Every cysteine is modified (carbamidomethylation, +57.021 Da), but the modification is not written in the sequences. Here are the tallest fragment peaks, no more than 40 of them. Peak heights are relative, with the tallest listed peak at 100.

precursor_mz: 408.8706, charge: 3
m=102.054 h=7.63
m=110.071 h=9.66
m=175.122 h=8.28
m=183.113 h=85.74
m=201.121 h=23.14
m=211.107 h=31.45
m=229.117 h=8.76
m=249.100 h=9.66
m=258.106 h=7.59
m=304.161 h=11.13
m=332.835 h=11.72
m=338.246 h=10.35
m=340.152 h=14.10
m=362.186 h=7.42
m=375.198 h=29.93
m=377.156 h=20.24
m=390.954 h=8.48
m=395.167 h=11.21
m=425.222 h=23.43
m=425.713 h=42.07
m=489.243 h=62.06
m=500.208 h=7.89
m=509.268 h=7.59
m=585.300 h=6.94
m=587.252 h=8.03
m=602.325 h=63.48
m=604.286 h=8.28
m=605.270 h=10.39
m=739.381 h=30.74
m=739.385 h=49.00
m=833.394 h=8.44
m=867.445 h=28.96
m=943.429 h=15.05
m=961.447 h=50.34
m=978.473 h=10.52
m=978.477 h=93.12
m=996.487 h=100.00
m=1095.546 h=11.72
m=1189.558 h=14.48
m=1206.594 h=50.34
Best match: EVEQHLNAER (confidence 0.99)
Molecular formula: C50H81N17O19
Calculated monoisotopic mass: 1223.5895 Da
Bond coverage: 9 of 9
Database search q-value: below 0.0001
Residues whose order the peaks leave open: none
Interpreted peaks: 102.054 (a_1), 110.071 (immonium H), 175.122 (y_1), 201.121 (a_2), 211.107 (b_2-H2O), 229.117 (b_2), 258.106 (internal-EQ), 304.161 (y_2), 332.835 (y_8+++), 340.152 (b_3-H2O), 375.198 (y_3), 377.156 (internal-EQH-H2O), 395.167 (internal-EQH), 425.222 (y_7-H2O++), 425.713 (b_7++), 489.243 (y_4), 585.300 (y_5-NH3), 602.325 (y_5), 605.270 (b_5-H2O), 739.385 (y_6), 867.445 (y_7), 978.477 (y_8-H2O), 996.487 (y_8), 1095.546 (y_9)

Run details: This sample is of Sus scrofa domesticus origin. Sperm pellets extracted in urea/thiourea/CHAPS buffer, cleaned by 1D SDS-PAGE, in-gel trypsin digestion; nanoLC C18 180 min gradient on TripleTOF 5600, data-dependent acquisition for the spectral library and SWATH for quantification. Sample conditions: material: spermatozoa. The proteins had been digested by trypsin. For these measurements the instrument was TripleTOF 5600.